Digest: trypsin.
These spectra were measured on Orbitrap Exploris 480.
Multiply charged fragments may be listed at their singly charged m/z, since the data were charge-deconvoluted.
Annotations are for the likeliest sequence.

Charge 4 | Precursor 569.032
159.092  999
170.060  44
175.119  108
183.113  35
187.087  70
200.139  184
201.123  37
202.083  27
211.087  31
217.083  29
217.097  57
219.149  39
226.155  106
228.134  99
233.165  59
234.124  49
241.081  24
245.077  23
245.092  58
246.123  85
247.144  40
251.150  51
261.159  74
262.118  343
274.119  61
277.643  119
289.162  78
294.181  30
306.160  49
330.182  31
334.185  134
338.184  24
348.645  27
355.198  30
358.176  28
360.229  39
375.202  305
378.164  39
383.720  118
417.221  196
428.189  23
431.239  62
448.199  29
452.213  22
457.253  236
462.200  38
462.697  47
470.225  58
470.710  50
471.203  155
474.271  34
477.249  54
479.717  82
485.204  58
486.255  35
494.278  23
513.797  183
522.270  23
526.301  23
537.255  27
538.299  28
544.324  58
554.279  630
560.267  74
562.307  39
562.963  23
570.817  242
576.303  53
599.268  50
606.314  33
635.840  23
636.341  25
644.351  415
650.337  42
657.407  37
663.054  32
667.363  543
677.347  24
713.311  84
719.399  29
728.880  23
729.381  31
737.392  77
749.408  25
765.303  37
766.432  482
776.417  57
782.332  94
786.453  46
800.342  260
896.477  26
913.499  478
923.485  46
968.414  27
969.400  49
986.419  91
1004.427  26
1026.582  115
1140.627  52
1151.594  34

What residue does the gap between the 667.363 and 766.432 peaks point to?
The gap is 99.069, which matches valine (V), residue mass 99.068.

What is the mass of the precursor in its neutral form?
Result 2272.099 Da; calc: (m/z − 1.00728) × 4.

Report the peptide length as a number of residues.
Residue count: 18.

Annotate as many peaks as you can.
175.119 [y1], 289.162 [y2], 417.221 [y3], 554.279 [y4], 277.643 [y4^2+], 667.363 [y5], 334.185 [y5^2+], 766.432 [y6], 383.720 [y6^2+], 913.499 [y7], 457.253 [y7^2+], 1026.582 [y8], 513.797 [y8^2+], 1140.627 [y9], 570.817 [y9^2+], 644.351 [y10^2+], 737.392 [y11^2+], 226.155 [b2], 355.198 [b3], 470.225 [b4], 599.268 [b5], 713.311 [b6], 800.342 [b7], 986.419 [b8], 537.255 [y4-NH3], 650.337 [y5-NH3], 749.408 [y6-NH3], 375.202 [y6-NH3^2+], 896.477 [y7-NH3], 562.307 [y9-NH3^2+], 635.840 [y10-NH3^2+], 728.880 [y11-NH3^2+], 452.213 [b4-H2O], 348.645 [b6-NH3^2+], 782.332 [b7-H2O], 968.414 [b8-H2O], 969.400 [b8-NH3], 485.204 [b8-NH3^2+], 200.139 [NL-CO internal], 202.083 [NS internal], 217.083 [ED-CO internal], 219.149 [FV-CO internal], 228.134 [NL internal], 233.165 [LF-CO internal], 234.124 [FN-CO internal], 245.077 [ED internal], 246.123 [SW-CO internal], 247.144 [FV internal], 251.150 [IH internal], 261.159 [LF internal], 262.118 [FN internal], 274.119 [SW internal], 360.229 [LFV internal], 448.199 [WFN internal], 474.271 [NLFV internal], 522.270 [FNLF internal], 159.092 [W immonium], 636.341 [y10-NH3^2+ iso1], 729.381 [y11-NH3^2+ iso1]

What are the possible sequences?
{"PKEDENSWFNLFVIHQNR": "99%"}

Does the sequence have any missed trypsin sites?
Missed cleavage count: 1; located after K2.

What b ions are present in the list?
b2, b3, b4, b5, b6, b7 and b8.